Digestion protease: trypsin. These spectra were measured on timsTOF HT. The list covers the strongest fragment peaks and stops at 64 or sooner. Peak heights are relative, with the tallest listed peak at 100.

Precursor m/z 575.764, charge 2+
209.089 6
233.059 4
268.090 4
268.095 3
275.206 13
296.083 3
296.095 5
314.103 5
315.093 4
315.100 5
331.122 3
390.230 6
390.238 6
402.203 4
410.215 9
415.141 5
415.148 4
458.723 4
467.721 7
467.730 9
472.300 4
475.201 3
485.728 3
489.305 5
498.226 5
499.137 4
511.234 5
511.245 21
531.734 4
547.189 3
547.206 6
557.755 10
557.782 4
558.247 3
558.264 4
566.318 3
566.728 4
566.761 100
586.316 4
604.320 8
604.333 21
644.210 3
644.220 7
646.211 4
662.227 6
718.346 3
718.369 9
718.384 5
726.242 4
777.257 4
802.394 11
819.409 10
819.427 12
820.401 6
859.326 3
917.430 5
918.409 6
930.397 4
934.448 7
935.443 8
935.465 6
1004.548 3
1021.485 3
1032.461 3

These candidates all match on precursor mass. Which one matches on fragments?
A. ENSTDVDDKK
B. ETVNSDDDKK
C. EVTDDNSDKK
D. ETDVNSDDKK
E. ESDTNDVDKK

It is E, ESDTNDVDKK. Series b and y, matched ions: 8 for A, 4 for B, 4 for C, 4 for D and 13 for E.

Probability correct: 0.99
Fragment matches:
y2 275.206
b3-H2O 314.103
y3 390.238
y7^2 410.215
b4-H2O 415.148
y8-H2O^2 458.723
y8^2 467.730
y4 489.305
y9^2 511.245
b5 547.206
p-H2O^2 566.761
y5-H2O 586.316
y5 604.333
b6-H2O 644.220
b6 662.227
y6 718.369
y7-NH3 802.394
y7 819.427
y8-NH3 917.430
y8 934.448
y8 isotope 935.443
y9 1021.485